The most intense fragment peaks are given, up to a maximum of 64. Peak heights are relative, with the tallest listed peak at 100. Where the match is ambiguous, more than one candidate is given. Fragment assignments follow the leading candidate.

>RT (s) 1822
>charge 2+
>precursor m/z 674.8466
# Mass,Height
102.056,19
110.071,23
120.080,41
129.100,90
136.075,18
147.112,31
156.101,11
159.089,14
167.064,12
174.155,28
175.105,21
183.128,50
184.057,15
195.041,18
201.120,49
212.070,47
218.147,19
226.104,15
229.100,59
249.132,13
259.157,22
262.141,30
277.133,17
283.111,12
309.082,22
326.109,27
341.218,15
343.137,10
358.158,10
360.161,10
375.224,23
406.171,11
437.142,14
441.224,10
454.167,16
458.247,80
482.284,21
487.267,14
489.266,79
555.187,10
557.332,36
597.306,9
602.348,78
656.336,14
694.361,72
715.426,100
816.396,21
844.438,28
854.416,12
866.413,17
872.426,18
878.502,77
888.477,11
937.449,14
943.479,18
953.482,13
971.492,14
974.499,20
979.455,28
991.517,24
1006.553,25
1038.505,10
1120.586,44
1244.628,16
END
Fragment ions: 136.08 = imm Y | 147.11 = y1 | 212.07 = b2-NH3 | 262.14 = y2 | 326.11 = b3-NH3 | 341.22 = int. LIN | 343.14 = b3 | 375.22 = y3 | 406.17 = int. NQY | 454.17 = b4-NH3 | 489.27 = y4 | 602.35 = y5 | 715.43 = y6 | 878.50 = y7 | 1006.55 = y8 | 1120.59 = y9
Putative IDs:
* NNNQYLINLDK	0.99
Molecular formula: C58H93N17O20
Theoretical neutral mass: 1347.6783 Da
Precursor mass error: +0.3 ppm
Share of listed intensity explained: 36%
Backbone bonds with an ion: 9 of 10
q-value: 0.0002

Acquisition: Proteolysis was carried out with trypsin.